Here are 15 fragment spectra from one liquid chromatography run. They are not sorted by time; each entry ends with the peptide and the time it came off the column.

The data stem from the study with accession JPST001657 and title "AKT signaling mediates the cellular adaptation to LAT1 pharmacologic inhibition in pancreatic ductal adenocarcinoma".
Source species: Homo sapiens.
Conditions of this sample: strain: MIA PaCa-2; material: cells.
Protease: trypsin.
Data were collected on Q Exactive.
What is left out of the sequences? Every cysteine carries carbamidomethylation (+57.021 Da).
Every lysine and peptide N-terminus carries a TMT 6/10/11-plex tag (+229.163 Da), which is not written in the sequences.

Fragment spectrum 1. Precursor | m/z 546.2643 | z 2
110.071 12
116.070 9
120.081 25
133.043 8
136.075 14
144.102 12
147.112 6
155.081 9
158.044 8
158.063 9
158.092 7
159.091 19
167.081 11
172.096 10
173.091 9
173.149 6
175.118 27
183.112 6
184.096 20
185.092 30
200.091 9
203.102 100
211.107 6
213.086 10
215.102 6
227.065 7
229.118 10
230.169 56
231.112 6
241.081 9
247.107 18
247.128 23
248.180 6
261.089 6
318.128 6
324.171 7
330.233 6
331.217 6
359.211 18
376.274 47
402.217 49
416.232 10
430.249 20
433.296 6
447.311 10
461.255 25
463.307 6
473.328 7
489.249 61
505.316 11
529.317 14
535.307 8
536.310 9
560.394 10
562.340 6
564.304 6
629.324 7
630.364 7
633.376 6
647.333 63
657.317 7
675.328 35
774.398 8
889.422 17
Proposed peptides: {"GDSWVDPS": "95%"}
Peak labels:
159.091 → W immonium
185.092 → y2-H2O
203.102 → y2
230.169 → tag ion
318.128 → y3
402.217 → b2
461.255 → a3
489.249 → b3
647.333 → a4
657.317 → b4-H2O
675.328 → b4
774.398 → b5
889.422 → b6
tR = 80.4 min

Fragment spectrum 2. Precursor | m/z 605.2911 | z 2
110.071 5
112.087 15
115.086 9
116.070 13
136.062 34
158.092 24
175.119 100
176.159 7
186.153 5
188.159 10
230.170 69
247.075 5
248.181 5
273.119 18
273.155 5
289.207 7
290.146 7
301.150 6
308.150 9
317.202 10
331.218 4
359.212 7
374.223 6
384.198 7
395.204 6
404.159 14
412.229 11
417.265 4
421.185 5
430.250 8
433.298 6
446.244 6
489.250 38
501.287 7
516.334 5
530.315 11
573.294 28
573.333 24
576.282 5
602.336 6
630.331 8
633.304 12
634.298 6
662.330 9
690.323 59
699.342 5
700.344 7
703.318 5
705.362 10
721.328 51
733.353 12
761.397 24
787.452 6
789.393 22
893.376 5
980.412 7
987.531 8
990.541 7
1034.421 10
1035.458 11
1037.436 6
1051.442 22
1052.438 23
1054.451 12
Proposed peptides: {"SGDSGGVMDR": "99%"}
Peak labels:
112.087 → R-NH3 immonium
158.092 → y1-NH3
175.119 → y1
230.170 → tag ion
247.075 → int. MD
273.119 → y2-NH3
289.207 → a1
290.146 → y2
301.150 → int. SGGV
317.202 → b1
374.223 → b2
404.159 → y3-NH3
421.185 → y3
489.250 → b3
576.282 → b4
633.304 → b5
634.298 → y6
662.330 → a6
690.323 → b6
703.318 → y7-H2O
721.328 → y7
761.397 → a7
789.393 → b7
893.376 → y9
1035.458 → b9
tR = 43.8 min

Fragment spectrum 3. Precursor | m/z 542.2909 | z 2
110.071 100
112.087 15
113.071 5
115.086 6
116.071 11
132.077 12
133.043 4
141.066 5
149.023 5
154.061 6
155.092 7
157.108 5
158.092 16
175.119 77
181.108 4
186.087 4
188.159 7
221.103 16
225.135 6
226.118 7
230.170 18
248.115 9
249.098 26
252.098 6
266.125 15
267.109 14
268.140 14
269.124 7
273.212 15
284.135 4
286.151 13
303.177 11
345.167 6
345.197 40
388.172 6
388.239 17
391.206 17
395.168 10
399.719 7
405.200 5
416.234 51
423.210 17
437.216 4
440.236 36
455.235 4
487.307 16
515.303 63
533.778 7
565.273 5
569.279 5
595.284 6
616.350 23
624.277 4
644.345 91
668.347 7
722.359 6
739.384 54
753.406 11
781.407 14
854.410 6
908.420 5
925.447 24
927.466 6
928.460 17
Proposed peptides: {"DAVEHQR": "99%"}
Peak labels:
110.071 → H immonium
112.087 → R-NH3 immonium
157.108 → y1-H2O
158.092 → y1-NH3
175.119 → y1
230.170 → tag ion
249.098 → int. EH-H2O
266.125 → int. HQ
267.109 → int. EH
286.151 → y2-NH3
303.177 → y2
345.197 → b1
388.239 → a2
391.206 → b5 2+
395.168 → int. EHQ
416.234 → b2
423.210 → y3-NH3
437.216 → int. AVEH
440.236 → y3
455.235 → b6 2+
487.307 → a3
515.303 → b3
533.778 → precursor-NH3 2+
569.279 → y4
616.350 → a4
644.345 → b4
668.347 → y5
722.359 → y6-NH3
739.384 → y6
753.406 → a5
781.407 → b5
tR = 28.4 min

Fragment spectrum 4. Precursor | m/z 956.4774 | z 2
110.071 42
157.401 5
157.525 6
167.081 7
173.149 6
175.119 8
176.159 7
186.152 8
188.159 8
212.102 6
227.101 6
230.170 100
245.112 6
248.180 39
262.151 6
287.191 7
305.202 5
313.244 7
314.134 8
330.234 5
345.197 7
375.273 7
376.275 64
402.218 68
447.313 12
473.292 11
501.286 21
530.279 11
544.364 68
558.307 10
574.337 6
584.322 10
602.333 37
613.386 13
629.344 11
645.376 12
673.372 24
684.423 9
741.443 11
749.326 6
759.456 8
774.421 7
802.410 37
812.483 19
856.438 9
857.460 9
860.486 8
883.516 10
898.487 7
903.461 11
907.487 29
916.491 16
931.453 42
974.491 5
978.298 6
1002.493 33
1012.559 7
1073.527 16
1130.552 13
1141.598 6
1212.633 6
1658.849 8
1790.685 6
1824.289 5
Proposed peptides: {"GDVTAEEAAGAS[Phospho]PAK": "99%"}
Peak labels:
230.170 → tag ion
287.191 → b1
376.275 → y1
402.218 → b2
447.313 → y2
473.292 → a3
501.286 → b3
544.364 → y3
574.337 → a4
584.322 → b4-H2O
602.333 → b4
613.386 → y4-H3PO4
645.376 → a5
673.372 → b5
684.423 → y5-H3PO4
741.443 → y6-H3PO4
774.421 → a6
802.410 → b6
812.483 → y7-H3PO4
883.516 → y8-H3PO4
903.461 → a7
907.487 → precursor-H3PO4 2+
931.453 → b7
974.491 → a8
1002.493 → b8
1012.559 → y9-H3PO4
1073.527 → b9
1130.552 → b10
1141.598 → y10-H3PO4
1212.633 → y11-H3PO4
tR = 70.0 min

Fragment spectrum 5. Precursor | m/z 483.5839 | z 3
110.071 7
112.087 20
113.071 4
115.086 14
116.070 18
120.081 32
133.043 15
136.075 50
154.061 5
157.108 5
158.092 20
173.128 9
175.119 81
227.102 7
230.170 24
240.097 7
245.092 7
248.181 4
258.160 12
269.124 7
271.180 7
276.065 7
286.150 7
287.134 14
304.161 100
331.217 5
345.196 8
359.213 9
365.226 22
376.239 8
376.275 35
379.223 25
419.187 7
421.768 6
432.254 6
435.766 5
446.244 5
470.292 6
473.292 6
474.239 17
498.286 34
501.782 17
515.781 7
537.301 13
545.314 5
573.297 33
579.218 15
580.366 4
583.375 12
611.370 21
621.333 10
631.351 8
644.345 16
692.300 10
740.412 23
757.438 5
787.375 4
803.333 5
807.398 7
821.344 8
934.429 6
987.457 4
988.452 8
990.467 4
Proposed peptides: {"ERLELCDER": "99%"}
Peak labels:
112.087 → R-NH3 immonium
133.043 → C(cam) immonium
157.108 → y1-H2O
158.092 → y1-NH3
175.119 → y1
230.170 → tag ion
258.160 → b2 2+
276.065 → int. CD
286.150 → y2-H2O
287.134 → y2-NH3
304.161 → y2
331.217 → a1
359.213 → b1
379.223 → b4 2+
419.187 → y3
435.766 → b5 2+
498.286 → b2-NH3
515.781 → b6 2+
573.297 → b7 2+
579.218 → y4
611.370 → b3-NH3
692.300 → y5
740.412 → b4-NH3
757.438 → b4
803.333 → y6-H2O
821.344 → y6
934.429 → y7
tR = 62.0 min

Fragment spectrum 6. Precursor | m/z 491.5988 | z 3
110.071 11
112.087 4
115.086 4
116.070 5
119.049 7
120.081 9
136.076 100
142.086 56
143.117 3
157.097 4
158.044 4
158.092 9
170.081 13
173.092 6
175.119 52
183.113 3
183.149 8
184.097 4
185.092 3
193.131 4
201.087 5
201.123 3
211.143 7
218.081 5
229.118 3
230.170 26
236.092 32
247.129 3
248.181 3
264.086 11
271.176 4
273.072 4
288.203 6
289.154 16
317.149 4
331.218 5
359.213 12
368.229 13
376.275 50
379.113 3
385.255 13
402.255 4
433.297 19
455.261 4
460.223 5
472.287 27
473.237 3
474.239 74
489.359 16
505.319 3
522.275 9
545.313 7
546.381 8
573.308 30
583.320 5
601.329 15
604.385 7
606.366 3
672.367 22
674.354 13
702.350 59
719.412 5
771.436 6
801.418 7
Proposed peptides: {"EDVEVAESPLR": "99%"}
Peak labels:
112.087 → R-NH3 immonium
157.097 → int. SP-CO
158.092 → y1-NH3
173.092 → int. AE-CO
175.119 → y1
183.149 → int. PL-CO
185.092 → int. SP
193.131 → y3 2+
201.087 → int. AE
201.123 → int. VE-CO
211.143 → int. PL
229.118 → int. VE
230.170 → tag ion
271.176 → y2-NH3
288.203 → y2
331.218 → a1
359.213 → b1
368.229 → y3-NH3
385.255 → y3
455.261 → y4-NH3
472.287 → y4
474.239 → b2
545.313 → a3
573.308 → b3
583.320 → y5-H2O
601.329 → y5
672.367 → y6
674.354 → a4
702.350 → b4
771.436 → y7
801.418 → b5
tR = 81.2 min

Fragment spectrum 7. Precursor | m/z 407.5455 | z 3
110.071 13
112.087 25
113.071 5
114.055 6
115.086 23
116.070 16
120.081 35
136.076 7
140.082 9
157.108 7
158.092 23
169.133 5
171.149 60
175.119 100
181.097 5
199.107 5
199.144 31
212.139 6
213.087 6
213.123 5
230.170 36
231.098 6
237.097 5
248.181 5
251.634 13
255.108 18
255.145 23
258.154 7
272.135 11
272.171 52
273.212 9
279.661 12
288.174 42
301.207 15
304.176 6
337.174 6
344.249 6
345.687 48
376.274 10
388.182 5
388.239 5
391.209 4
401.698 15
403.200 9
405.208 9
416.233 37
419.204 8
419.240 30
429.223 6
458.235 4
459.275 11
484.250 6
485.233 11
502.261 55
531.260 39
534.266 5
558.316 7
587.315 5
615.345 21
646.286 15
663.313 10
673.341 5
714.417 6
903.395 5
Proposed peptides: {"ADDDRFPR": "99%"}
Peak labels:
112.087 → R-NH3 immonium
120.081 → F immonium
157.108 → y1-H2O
158.092 → y1-NH3
175.119 → y1
230.170 → tag ion
255.145 → y2-NH3
272.135 → int. DR
272.171 → y2
273.212 → a1
279.661 → y4-NH3 2+
288.174 → y4 2+
301.207 → b1
304.176 → int. RF
337.174 → y5-NH3 2+
345.687 → y5 2+
388.239 → a2
401.698 → b5 2+
403.200 → y6 2+
416.233 → b2
419.204 → int. DRF
419.240 → y3
531.260 → b3
558.316 → y4-NH3
646.286 → b4
673.341 → y5-NH3
903.395 → y7-NH3
tR = 50.8 min

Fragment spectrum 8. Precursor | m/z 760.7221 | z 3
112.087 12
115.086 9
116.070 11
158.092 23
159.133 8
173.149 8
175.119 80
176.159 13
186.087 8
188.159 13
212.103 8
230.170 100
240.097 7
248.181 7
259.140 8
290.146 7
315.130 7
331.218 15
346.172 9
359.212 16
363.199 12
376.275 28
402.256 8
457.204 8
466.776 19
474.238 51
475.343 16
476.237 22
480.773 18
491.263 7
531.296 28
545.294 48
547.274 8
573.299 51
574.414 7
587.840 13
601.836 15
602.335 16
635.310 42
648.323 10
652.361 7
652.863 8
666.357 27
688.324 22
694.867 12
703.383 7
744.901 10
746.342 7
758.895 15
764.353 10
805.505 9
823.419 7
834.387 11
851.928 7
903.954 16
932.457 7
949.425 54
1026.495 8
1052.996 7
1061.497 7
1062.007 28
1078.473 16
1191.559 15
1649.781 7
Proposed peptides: {"EDKEELEGQEGSQSTR": "90%"}
Peak labels:
112.087 → R-NH3 immonium
158.092 → y1-NH3
175.119 → y1
186.087 → int. GQ
230.170 → tag ion
259.140 → y2-NH3
315.130 → int. EGQ
331.218 → a1
346.172 → y3-NH3
359.212 → b1
363.199 → y3
474.238 → b2
480.773 → b4 2+
545.294 → b5 2+
601.836 → b6 2+
602.335 → int. DKE
635.310 → y6
666.357 → b7 2+
694.867 → b8 2+
746.342 → y7-H2O
758.895 → b9 2+
764.353 → y7
823.419 → b10 2+
851.928 → b11 2+
903.954 → y14 2+
949.425 → y9
1078.473 → y10
1191.559 → y11
Another precursor seems to contribute: MDATANDVPSDR, charge 2, m/z 760.86; its peaks: y2 290.146, b2 476.237, b3 547.274, y5 573.299, b4 648.323, y6 688.324
tR = 61.9 min

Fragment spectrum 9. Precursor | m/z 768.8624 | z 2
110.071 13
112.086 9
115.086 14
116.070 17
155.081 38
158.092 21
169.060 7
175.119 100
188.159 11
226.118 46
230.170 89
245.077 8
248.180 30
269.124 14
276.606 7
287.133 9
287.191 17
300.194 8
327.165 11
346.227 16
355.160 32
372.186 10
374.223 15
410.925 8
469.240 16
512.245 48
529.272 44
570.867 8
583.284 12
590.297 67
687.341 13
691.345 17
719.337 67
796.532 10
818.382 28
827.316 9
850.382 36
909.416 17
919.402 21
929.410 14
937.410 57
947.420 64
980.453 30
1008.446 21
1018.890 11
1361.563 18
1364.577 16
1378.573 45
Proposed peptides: {"GSTDEMSAPGAER": "99%"}
Peak labels:
112.086 → R-NH3 immonium
155.081 → int. PG
158.092 → y1-NH3
175.119 → y1
226.118 → int. APG
230.170 → tag ion
245.077 → int. DE
287.133 → y2-NH3
287.191 → b1
346.227 → a2
355.160 → int. PGAE
374.223 → b2
512.245 → y5-NH3
529.272 → y5
583.284 → y6-NH3
590.297 → b4
687.341 → y7
691.345 → a5
719.337 → b5
818.382 → y8
850.382 → b6
909.416 → a7
919.402 → b7-H2O
929.410 → y9-H2O
937.410 → b7
947.420 → y9
980.453 → a8
1008.446 → b8
tR = 52.5 min

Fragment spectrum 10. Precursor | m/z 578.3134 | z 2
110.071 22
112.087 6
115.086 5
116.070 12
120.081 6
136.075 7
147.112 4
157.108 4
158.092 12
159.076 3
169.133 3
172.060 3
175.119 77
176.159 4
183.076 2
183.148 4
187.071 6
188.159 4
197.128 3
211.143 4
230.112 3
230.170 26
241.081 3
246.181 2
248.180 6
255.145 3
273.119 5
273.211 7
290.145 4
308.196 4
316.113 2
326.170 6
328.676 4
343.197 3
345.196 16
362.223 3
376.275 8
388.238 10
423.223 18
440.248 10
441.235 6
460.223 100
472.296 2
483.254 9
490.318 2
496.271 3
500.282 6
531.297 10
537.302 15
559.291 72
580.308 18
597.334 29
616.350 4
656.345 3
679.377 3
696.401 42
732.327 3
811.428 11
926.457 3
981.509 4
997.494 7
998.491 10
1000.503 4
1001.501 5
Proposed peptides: {"DDVPPLDR": "99%"}
Peak labels:
112.087 → R-NH3 immonium
157.108 → y1-H2O
158.092 → y1-NH3
169.133 → int. VP-CO
175.119 → y1
183.148 → int. PL-CO
197.128 → int. VP
211.143 → int. PL
230.170 → tag ion
273.119 → y2-NH3
290.145 → y2
308.196 → int. PPL
326.170 → int. PLD
345.196 → b1
423.223 → int. PPLD
460.223 → b2
483.254 → y4-NH3
500.282 → y4
531.297 → a3
559.291 → b3
580.308 → y5-NH3
597.334 → y5
656.345 → b4
679.377 → y6-NH3
696.401 → y6
811.428 → y7
981.509 → b7
tR = 66.8 min

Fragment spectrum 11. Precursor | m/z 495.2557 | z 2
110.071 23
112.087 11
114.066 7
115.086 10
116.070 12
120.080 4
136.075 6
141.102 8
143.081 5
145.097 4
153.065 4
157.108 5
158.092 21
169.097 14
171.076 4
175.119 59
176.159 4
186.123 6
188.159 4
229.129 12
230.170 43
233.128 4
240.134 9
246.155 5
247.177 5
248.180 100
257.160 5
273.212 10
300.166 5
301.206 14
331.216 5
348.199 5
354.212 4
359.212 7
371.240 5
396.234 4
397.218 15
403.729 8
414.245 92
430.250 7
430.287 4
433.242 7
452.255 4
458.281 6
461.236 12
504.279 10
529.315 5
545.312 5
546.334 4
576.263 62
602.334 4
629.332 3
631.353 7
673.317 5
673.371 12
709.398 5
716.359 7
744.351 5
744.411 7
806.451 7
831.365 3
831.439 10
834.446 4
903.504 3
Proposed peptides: {"ACDPAAR": "99%"}
Peak labels:
112.087 → R-NH3 immonium
115.086 → int. AA-CO
141.102 → int. PA-CO
143.081 → int. AA
157.108 → y1-H2O
158.092 → y1-NH3
169.097 → int. PA
175.119 → y1
229.129 → y2-NH3
230.170 → tag ion
240.134 → int. PAA
246.155 → y2
273.212 → a1
300.166 → y3-NH3
301.206 → b1
396.234 → y4-H2O
397.218 → y4-NH3
414.245 → y4
433.242 → a2
461.236 → b2
576.263 → b3
673.317 → b4
716.359 → a5
744.351 → b5
Another precursor seems to contribute: EVASGAAR, charge 2, m/z 495.28; its peaks: b2 458.281, b3 529.315, y7 631.353, b5 673.371, b6 744.411
tR = 35.6 min

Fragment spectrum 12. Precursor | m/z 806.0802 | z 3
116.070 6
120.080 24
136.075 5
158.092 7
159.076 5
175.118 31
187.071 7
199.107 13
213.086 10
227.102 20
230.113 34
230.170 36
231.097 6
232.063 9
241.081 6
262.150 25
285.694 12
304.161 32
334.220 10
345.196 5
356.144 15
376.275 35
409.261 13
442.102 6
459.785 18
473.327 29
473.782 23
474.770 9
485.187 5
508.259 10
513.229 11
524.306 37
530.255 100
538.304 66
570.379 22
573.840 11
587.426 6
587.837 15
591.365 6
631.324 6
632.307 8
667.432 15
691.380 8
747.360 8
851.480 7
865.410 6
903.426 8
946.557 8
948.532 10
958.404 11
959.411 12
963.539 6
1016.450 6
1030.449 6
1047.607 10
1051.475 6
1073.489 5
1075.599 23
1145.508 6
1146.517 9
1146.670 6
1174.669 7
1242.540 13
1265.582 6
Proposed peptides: {"KTEEEVPEEELDPEER": "90%"}
Peak labels:
158.092 → y1-NH3
175.118 → y1
230.170 → tag ion
304.161 → y2
356.144 → int. PEE
409.261 → b3 2+
473.782 → b4 2+
485.187 → int. PEEE
513.229 → y4-NH3
530.255 → y4
538.304 → b5 2+
587.426 → b1
587.837 → b6 2+
946.557 → b4
1016.450 → y8
1047.607 → a5
1075.599 → b5
1146.670 → a6
1174.669 → b6
1242.540 → y10
tR = 81.8 min

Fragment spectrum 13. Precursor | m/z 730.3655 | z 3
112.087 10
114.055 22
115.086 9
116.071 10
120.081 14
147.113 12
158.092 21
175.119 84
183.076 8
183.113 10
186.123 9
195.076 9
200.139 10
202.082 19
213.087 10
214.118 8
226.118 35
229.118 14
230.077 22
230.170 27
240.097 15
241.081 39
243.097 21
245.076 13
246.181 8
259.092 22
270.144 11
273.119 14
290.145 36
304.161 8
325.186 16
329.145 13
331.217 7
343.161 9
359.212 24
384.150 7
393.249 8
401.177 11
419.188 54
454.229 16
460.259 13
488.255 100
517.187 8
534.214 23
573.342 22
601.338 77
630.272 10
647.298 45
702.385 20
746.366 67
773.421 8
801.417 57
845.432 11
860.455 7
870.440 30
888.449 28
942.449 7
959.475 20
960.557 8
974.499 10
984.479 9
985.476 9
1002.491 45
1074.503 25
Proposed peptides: {"EEIEASNIDNVVLDEDR": "99%"}
Peak labels:
112.087 → R-NH3 immonium
158.092 → y1-NH3
175.119 → y1
186.123 → int. NV-CO
202.082 → int. SN
214.118 → int. NV
229.118 → int. ID
230.077 → int. DN
230.170 → tag ion
245.076 → int. DE
273.119 → y2-NH3
290.145 → y2
329.145 → int. DNV
331.217 → a1
343.161 → int. NID
359.212 → b1
401.177 → y3-H2O
419.188 → y3
460.259 → a2
488.255 → b2
517.187 → y4-NH3
534.214 → y4
573.342 → a3
601.338 → b3
630.272 → y5-NH3
647.298 → y5
746.366 → y6
773.421 → a5
801.417 → b5
845.432 → y7
860.455 → a6
870.440 → b6-H2O
888.449 → b6
942.449 → y8-NH3
959.475 → y8
974.499 → a7
984.479 → b7-H2O
985.476 → b7-H2O isotope
1002.491 → b7
1074.503 → y9
tR = 108.6 min

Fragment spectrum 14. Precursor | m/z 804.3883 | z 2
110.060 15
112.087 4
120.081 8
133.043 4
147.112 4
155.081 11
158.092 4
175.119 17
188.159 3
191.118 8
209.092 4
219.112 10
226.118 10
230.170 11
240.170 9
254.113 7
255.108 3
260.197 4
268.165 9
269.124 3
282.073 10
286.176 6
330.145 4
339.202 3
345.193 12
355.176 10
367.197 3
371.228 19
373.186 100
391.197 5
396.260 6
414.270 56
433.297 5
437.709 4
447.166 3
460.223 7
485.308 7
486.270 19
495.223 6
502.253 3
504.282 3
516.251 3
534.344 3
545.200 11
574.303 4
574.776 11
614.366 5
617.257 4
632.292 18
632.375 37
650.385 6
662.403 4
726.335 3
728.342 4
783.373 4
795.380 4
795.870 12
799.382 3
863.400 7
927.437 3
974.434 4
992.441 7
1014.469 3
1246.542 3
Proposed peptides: {"DDREAQSICER": "99%"}
Peak labels:
112.087 → R-NH3 immonium
133.043 → C(cam) immonium
158.092 → y1-NH3
175.119 → y1
230.170 → tag ion
345.193 → b1
447.166 → y3-NH3
460.223 → b2
516.251 → b7 2+
574.776 → y9 2+
632.292 → y10 2+
728.342 → b4-NH3
795.380 → precursor-H2O 2+
795.870 → precursor-NH3 2+
799.382 → b5-NH3
863.400 → y7
927.437 → b6-NH3
974.434 → y8-H2O
992.441 → y8
1014.469 → b7-NH3
1246.542 → y10-NH3
tR = 47.0 min

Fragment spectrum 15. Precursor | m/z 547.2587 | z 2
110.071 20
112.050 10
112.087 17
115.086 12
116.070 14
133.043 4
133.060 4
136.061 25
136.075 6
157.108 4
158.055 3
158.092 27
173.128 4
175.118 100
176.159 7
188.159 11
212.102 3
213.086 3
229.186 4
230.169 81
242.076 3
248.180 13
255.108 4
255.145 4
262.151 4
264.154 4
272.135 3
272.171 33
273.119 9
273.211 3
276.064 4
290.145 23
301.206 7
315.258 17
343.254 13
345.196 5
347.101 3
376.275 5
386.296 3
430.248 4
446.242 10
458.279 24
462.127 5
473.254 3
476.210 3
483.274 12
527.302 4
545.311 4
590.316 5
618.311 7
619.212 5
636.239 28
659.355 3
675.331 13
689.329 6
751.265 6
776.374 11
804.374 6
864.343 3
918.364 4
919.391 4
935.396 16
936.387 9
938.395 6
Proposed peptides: {"IDCGEDR": "99%"}
Peak labels:
112.087 → R-NH3 immonium
133.043 → C(cam) immonium
157.108 → y1-H2O
158.092 → y1-NH3
175.118 → y1
230.169 → tag ion
272.135 → y2-H2O
273.119 → y2-NH3
276.064 → int. DC
290.145 → y2
315.258 → a1
343.254 → b1
347.101 → int. CGE
458.279 → b2
462.127 → int. DCGE
476.210 → y4
590.316 → a3
618.311 → b3
619.212 → y5-NH3
636.239 → y5
675.331 → b4
751.265 → y6
776.374 → a5
804.374 → b5
919.391 → b6
tR = 44.9 min